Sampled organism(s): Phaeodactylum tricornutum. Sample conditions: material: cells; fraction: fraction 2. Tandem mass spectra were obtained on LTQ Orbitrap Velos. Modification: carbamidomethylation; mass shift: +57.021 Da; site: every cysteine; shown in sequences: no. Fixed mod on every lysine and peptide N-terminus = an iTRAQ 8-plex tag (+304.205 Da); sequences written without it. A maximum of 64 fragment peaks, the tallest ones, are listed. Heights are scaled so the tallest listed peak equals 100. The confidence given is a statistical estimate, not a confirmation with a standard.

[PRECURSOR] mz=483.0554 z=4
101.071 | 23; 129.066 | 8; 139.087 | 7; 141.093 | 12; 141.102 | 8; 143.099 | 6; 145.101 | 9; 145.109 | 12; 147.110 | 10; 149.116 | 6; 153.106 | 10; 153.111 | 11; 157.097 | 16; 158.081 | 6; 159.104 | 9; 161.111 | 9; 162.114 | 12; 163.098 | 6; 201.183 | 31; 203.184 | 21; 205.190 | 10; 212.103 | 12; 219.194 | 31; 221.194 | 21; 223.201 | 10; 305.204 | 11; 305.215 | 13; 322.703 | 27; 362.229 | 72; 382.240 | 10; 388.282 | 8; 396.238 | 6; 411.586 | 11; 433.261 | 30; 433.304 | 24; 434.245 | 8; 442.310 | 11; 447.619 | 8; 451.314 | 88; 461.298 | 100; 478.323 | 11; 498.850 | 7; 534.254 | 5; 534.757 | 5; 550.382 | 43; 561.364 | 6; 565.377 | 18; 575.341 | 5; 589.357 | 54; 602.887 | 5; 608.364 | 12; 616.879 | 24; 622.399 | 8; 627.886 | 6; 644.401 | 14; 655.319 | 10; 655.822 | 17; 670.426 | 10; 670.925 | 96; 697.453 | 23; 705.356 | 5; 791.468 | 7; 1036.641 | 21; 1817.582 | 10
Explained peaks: 451.314: y(1), 550.382: y(2), 697.453: y(3), 565.377: y(4)^2+, 622.399: y(5)^2+, 670.925: y(6)^2+, 447.619: y(6)^3+, 362.229: b(1), 461.298: b(2), 589.357: b(3), 616.879: b(6)^2+, 608.364: b(6)-17^2+, 433.304: a(2), 561.364: a(3), 212.103: PN internal, 644.401: PNK internal, 791.468: PNKF internal, 101.071: immonium Q, 305.215: tag ion
Best hit: GVQPNKFVK, 0.99
Mods: only the fixed ones | Chemical formula: C68[13C]21H149N22[15N]3O21 | Backbone bonds with an ion: 8 of 8 | Observed mass: 1928.192 Da | Residues the ladder does not order: none